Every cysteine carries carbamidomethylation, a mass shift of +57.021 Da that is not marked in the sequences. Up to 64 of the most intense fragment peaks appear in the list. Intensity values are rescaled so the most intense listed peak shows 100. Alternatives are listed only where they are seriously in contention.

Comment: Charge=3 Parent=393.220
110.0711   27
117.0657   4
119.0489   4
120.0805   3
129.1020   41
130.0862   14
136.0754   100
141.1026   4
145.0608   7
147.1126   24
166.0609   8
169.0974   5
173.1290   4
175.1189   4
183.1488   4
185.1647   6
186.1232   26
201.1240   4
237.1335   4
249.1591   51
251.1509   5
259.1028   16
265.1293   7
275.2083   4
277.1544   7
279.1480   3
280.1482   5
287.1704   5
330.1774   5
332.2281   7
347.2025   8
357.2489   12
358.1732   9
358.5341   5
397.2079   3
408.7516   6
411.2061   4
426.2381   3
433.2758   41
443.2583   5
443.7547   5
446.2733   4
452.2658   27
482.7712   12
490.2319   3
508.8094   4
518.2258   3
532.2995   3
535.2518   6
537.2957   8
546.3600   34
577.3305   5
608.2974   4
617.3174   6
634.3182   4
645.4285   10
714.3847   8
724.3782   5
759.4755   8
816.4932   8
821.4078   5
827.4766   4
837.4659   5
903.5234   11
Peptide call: NVHLHGYPLK (0.99)
Modifications: none; Molecular formula: C55H84N16O13; Calculated monoisotopic mass: 1176.6404 Da; Species: Bacteroides intestinalis; Precursor neutral mass: 1176.638 Da
Explained peaks: 110.07: imm. H | 129.10: y1-H2O | 130.09: y1-NH3 | 136.08: imm. Y | 147.11: y1 | 186.12: a2 | 357.25: y3 | 411.21: b7^2 | 482.77: y8^2 | 532.30: y9^2 | 577.33: y5 | 821.41: b7 | 827.48: y7
Likely also present: YISGNVLTGKK (3+), giving 275.21: y2 | 277.15: b2 | 332.23: y3 | 433.28: y4 | 535.25: b5 | 546.36: y5 | 634.32: b6 | 645.43: y6 | 759.48: y7 | 816.49: y8 | 903.52: y9

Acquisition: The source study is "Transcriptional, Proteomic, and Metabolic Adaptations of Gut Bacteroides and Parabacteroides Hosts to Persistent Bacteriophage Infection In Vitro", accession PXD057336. The proteins had been digested by trypsin. MS/MS on Orbitrap Exploris 480, fragmentation by HCD.